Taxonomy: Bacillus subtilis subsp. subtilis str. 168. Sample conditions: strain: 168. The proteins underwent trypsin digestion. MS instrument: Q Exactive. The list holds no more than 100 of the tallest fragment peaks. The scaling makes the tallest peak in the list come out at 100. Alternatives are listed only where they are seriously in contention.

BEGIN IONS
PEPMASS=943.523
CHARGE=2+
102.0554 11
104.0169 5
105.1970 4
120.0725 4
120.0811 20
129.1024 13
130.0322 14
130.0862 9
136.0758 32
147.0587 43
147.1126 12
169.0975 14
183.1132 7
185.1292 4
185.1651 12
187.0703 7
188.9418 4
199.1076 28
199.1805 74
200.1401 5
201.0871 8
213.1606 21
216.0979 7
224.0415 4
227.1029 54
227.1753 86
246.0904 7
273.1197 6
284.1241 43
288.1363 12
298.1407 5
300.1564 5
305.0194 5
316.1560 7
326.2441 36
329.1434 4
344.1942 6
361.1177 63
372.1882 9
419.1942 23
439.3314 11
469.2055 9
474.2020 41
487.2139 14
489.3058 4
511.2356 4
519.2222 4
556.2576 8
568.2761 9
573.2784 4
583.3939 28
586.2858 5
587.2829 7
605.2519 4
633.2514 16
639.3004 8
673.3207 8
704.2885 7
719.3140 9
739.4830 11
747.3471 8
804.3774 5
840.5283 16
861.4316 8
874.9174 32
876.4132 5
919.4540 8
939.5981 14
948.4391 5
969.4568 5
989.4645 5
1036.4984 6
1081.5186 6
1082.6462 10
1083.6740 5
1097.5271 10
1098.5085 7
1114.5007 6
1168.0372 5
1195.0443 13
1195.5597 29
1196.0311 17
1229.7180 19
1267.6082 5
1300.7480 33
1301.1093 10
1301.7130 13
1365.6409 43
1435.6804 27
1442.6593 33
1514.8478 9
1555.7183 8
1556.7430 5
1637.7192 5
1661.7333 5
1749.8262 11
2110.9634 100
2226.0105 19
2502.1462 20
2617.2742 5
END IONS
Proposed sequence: TGGGVDVAFE[Methyl]VTGVPVVLR (uncertain, 40%)
Measured neutral mass: 1885.031 Da
What each peak is: [(1300.75, "y(12)"), (583.39, "y(5)"), (120.08, "imm F"), (1229.72, "y(11)"), (840.53, "y(8)"), (487.21, "b(6)"), (939.60, "y(9)"), (739.48, "y(7)"), (1082.65, "y(10)"), (1514.85, "y(14)"), (469.21, "b(6)-H2O"), (372.19, "b(5)"), (568.28, "b(7)-H2O"), (639.30, "b(8)-H2O"), (216.10, "b(3)"), (344.19, "a(5)"), (273.12, "b(4)"), (804.38, "b(9)"), (586.29, "b(7)")]